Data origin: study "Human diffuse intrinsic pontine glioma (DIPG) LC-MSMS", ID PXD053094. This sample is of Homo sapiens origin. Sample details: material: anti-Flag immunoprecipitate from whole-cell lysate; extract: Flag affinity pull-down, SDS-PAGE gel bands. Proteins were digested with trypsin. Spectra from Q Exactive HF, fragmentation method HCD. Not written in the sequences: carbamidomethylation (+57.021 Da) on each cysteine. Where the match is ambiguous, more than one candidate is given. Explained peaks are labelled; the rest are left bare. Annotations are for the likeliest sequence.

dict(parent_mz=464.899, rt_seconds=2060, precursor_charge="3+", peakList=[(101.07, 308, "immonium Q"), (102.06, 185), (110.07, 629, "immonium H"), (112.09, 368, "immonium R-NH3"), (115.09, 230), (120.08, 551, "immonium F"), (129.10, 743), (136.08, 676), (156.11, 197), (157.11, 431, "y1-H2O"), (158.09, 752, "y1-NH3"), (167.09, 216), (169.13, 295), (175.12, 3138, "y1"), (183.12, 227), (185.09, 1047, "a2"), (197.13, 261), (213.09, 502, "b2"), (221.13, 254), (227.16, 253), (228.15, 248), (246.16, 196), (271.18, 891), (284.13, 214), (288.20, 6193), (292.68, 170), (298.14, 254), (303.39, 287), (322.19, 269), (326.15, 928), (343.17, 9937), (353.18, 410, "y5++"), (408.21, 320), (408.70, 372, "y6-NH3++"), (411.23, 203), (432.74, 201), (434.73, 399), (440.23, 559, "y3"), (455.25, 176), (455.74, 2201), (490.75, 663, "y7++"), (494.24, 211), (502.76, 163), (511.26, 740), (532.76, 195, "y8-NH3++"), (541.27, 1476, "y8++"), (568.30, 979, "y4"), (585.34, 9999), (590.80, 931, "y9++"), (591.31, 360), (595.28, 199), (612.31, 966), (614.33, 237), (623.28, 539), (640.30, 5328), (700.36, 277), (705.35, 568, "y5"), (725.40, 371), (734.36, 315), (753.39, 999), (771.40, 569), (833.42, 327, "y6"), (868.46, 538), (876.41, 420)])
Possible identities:
- DPVTFQHQHQR (prob. 99%)
Chemical formula: C60H89N21O18; Matched intensity: 23%; Bonds covered: 8 of 10; Source protein: Large subunit GTPase 1 homolog (LSG1, Q9H089); Residues: 554-564; Organism: Homo sapiens; Order taken from the database: D1-P2, H9-Q10